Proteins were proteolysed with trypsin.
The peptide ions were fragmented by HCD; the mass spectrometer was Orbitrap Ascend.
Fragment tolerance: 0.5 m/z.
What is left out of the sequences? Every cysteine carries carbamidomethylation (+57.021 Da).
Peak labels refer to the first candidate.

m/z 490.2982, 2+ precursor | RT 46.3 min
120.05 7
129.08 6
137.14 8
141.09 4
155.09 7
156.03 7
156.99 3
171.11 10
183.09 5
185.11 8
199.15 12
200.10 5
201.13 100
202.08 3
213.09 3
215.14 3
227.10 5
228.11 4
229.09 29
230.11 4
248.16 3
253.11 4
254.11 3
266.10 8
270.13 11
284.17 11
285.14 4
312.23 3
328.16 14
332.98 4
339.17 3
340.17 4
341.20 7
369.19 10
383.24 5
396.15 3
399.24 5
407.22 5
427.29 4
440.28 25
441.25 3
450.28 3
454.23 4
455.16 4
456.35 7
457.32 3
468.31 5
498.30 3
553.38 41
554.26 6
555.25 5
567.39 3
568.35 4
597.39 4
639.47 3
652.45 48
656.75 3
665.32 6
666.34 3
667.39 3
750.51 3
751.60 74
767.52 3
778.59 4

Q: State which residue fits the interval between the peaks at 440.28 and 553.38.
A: Gap of 113.10 observed, consistent with residue mass 113.08 for leucine or isoleucine (L/I).

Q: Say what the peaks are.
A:
155.09,y1
284.17,y2
383.24,y3
440.28,y4
553.38,y5
652.45,y6
751.60,y7
229.09,b2
328.16,b3
427.29,b4
597.39,b6
137.14,y1-H2O
266.10,y2-H2O
201.13,a2
399.24,a4
441.25,y4 M+1
554.26,y5 M+1

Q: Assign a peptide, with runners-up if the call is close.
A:
1. DIVVLGVEK(+8.01), probability 0.99

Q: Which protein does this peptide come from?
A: Proteasome subunit alpha type-7 (PSMA7, O14818), residues 39 to 47.

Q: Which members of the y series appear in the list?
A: y1, y2, y3, y4, y5, y6 and y7.